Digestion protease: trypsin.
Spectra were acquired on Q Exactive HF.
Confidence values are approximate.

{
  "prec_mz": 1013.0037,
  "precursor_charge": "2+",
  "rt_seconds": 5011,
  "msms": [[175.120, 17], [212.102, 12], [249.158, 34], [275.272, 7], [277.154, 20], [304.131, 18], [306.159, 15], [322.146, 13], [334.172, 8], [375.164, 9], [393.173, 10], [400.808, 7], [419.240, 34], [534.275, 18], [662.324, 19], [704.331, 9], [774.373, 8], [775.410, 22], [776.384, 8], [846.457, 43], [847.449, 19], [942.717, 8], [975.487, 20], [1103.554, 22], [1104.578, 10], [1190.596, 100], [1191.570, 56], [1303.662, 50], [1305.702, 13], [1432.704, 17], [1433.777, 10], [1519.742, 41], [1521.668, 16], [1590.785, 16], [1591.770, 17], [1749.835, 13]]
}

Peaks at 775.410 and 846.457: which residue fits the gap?
The residue matching the gap of 71.047 is alanine (A), residue mass 71.037.

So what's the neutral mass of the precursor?
2023.993 Da, where the mass equals 2 times (m/z − 1.00728).

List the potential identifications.
IYGTASEISQEALQDIMR (firm)

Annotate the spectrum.
175.120: y(1), 249.158: a(2), 277.154: b(2), 306.159: y(2), 334.172: b(3), 393.173: internal YGTA, 419.240: y(3), 534.275: y(4), 662.324: y(5), 704.331: b(7)-H2O, 775.410: y(6), 846.457: y(7), 975.487: y(8), 1103.554: y(9), 1190.596: y(10), 1303.662: y(11), 1432.704: y(12), 1519.742: y(13), 1590.785: y(14)

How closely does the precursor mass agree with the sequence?
With a calculated m/z of 1013.0015, the error comes to +2.2 ppm.

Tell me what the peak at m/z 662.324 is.
The peak at m/z 662.324 is y(5): the last 5 residues (QDIMR), charge 1+.

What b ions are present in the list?
b2 and b3.

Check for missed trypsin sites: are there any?
No, none.